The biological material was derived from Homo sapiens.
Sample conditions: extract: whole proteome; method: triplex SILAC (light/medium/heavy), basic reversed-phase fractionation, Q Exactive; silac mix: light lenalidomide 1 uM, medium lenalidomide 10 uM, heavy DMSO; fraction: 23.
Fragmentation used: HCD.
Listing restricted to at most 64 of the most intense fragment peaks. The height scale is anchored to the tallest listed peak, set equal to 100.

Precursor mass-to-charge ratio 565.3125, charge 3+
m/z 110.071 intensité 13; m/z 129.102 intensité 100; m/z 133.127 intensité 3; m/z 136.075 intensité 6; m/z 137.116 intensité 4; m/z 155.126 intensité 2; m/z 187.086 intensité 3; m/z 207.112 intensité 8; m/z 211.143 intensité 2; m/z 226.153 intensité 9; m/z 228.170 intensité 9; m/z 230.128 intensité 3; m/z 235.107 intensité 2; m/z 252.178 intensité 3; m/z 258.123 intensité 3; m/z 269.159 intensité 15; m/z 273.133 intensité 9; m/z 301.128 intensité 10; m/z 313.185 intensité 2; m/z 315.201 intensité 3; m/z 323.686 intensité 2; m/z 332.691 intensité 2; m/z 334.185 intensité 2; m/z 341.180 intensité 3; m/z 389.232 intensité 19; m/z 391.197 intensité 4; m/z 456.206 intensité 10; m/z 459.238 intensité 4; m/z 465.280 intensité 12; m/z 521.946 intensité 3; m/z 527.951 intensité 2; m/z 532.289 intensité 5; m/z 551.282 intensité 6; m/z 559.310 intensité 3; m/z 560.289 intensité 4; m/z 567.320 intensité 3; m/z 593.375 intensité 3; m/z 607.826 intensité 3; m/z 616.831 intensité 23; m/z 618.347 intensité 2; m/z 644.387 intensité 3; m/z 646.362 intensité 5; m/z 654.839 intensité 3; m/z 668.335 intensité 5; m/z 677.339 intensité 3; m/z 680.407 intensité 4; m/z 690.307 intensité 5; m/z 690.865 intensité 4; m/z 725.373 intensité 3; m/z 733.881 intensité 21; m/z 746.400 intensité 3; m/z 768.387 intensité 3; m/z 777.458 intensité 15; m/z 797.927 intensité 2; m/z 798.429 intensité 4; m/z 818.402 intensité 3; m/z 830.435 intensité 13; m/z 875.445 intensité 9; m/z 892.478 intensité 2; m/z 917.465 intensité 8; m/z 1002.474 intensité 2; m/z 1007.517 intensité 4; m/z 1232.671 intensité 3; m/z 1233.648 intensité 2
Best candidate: VKSFPKDDPSKPVHL
Confidence: secure
Modifications: none
Monoisotopic mass: 1692.9199 Da
Error: -2.5 ppm
Bond coverage: 11 of 14
Protein match: Large ribosomal subunit protein uL3 (RPL3, P39023)
Protein's organism: Homo sapiens
Measured neutral mass: 1692.916 Da
Order not shown by the fragments: P5-K6, P12-V13, H14-L15
Marked peaks:
616.831 → y11 2+
733.881 → y13 2+
389.232 → y7 2+
269.159 → y2
777.458 → y7
110.071 → imm H
465.280 → y4
456.206 → internal PKDD
228.170 → b2
226.153 → internal PK
207.112 → internal SF-CO
917.465 → b8
551.282 → b10 2+
532.289 → y14 3+
646.362 → internal PSKPVH
680.407 → y6
459.238 → b8 2+
1007.517 → y9
798.429 → y14 2+ M+1
1232.671 → y11
607.826 → y11-H2O 2+
593.375 → y5
559.310 → prec-H2O 3+
725.373 → y13-NH3 2+
341.180 → internal PKD
315.201 → b3
211.143 → b2-NH3
313.185 → internal PSK
892.478 → y8
797.927 → y14 2+
235.107 → internal SF
334.185 → internal PVH